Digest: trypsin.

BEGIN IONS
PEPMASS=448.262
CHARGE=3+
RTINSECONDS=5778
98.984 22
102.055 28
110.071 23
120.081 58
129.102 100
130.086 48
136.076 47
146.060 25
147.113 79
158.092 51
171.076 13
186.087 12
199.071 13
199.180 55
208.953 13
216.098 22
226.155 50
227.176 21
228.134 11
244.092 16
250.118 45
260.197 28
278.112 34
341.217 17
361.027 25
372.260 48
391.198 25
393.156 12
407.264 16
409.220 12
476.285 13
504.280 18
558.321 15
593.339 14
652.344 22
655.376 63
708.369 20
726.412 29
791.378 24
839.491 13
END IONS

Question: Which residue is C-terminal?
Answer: K, lysine.

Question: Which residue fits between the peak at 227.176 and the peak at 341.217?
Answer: Measured gap 114.041 versus residue mass 114.043: a match to asparagine (N).

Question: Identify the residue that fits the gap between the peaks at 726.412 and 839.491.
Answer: A difference of 113.079 is observed; it matches leucine or isoleucine (L/I), residue mass 113.084.

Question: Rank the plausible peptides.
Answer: {"LLNYIAPGEPKK": 0.99}

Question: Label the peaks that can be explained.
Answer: 102.06 -> imm(E) | 129.10 -> y1-18 | 130.09 -> y1-17 | 136.08 -> imm(Y) | 147.11 -> y1 | 199.18 -> a2 | 227.18 -> b2 | 341.22 -> b3 | 372.26 -> y3 | 391.20 -> int(LNY) | 476.29 -> a4 | 504.28 -> b4 | 558.32 -> y5 | 655.38 -> y6 | 726.41 -> y7 | 839.49 -> y8

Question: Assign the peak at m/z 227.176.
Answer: m/z 227.176 is b2: the first 2 residues (LL), charge 1+.